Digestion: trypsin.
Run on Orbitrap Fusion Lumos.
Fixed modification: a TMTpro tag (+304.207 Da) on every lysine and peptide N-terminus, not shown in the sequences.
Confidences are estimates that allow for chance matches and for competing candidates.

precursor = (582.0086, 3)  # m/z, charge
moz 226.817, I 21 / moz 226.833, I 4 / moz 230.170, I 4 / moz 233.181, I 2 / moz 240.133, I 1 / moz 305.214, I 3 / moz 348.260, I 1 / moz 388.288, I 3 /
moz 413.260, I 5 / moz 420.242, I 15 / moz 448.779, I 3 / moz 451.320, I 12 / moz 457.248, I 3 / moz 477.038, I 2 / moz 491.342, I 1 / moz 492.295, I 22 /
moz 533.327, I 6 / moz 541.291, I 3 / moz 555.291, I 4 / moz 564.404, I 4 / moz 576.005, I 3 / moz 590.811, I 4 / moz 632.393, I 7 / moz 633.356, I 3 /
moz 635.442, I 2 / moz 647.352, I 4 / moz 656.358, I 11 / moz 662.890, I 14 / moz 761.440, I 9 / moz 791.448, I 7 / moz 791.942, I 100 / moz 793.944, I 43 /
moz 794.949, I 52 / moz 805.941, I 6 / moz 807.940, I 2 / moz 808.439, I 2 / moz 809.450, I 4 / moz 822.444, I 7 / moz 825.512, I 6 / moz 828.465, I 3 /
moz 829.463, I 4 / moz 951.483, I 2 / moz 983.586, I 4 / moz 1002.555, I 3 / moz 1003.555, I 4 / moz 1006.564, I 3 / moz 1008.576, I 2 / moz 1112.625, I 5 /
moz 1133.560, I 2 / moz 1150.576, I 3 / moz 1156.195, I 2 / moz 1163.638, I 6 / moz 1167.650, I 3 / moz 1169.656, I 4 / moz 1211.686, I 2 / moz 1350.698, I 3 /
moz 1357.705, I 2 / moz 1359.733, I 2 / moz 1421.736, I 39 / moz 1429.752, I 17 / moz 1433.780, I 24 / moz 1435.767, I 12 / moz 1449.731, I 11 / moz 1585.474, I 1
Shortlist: unknown